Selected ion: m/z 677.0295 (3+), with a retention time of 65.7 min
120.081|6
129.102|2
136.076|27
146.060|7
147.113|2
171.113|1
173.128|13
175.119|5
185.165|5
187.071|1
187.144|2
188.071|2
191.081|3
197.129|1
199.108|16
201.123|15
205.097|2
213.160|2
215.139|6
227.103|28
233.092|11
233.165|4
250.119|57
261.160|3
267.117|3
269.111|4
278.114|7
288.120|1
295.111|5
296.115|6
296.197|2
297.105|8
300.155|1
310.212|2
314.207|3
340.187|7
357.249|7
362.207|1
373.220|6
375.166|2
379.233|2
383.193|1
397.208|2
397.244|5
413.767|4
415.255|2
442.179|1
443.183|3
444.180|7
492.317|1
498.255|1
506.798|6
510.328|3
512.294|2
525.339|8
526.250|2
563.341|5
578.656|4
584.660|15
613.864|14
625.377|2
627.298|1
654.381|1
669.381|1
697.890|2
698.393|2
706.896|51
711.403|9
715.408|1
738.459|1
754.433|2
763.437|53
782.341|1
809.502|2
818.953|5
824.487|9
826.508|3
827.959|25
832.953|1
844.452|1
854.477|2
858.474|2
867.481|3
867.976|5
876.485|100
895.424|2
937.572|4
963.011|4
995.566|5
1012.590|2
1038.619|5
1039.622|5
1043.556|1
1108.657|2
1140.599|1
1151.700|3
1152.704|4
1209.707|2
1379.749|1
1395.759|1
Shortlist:
1. NYPELGETLGEALIRPTR | 99%
Formula: C89H145N25O29
Precursor error: +1.3 ppm
Intensity explained: 69%
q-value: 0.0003
Measured neutral mass: 2028.067 Da
Order not shown by the fragments: N1-Y2, G6-E7, G10-E11, A12-R15, P16-T17
Fragment matches:
| m/z | ion |
|---|---|
| 876.485 | y16 2+ |
| 250.119 | a2 |
| 763.437 | y14 2+ |
| 706.896 | y13 2+ |
| 227.103 | int. PE |
| 136.076 | imm(Y) |
| 827.959 | y15 2+ |
| 199.108 | int. PT |
| 584.660 | y16 3+ |
| 613.864 | y11 2+ |
| 340.187 | int. PEL |
| 278.114 | b2 |
| 373.220 | y3 |
| 506.798 | y9 2+ |
| 215.139 | int. TL |
| 867.976 | y16-NH3 2+ |
| 995.566 | y9-NH3 |
| 818.953 | y15-H2O 2+ |
| 175.119 | y1 |
| 563.341 | y10 2+ |
| 413.767 | y7 2+ |
| 867.481 | y16-H2O 2+ |
| 526.250 | int. PELGE |
| 187.144 | int. TL-CO |
| 512.294 | y4-NH3 |
| 1012.590 | y9 |
| 375.166 | b3 |
| 809.502 | y7-NH3 |
| 754.433 | y14-H2O 2+ |
| 698.393 | y13-H2O 2+ isotope |
| 697.890 | y13-H2O 2+ |
| 397.208 | int. PELG |
| 625.377 | y5-NH3 |
| 187.071 | int. GE |
| 197.129 | int. TL-H2O |
| 627.298 | int. PELGET |
| 669.381 | y12-H2O 2+ |
| 288.120 | int. GET |
| 300.155 | int. ELG |
| 738.459 | y6-NH3 |
| 1395.759 | y13-NH3 |
| 171.113 | int. LG |
Likely co-fragmented peptide: TVLTIIGEPAPLK/2 at m/z 676.41, with y1 147.113, b2 201.123, b3 314.207, y3 357.249, b4 415.255, y5 525.339, y6 654.381, y7 711.403, y8 824.487, y9 937.572, y10 1038.619, y11 1151.700

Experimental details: Digestion: trypsin. Acquisition: HCD on Orbitrap Exploris 480.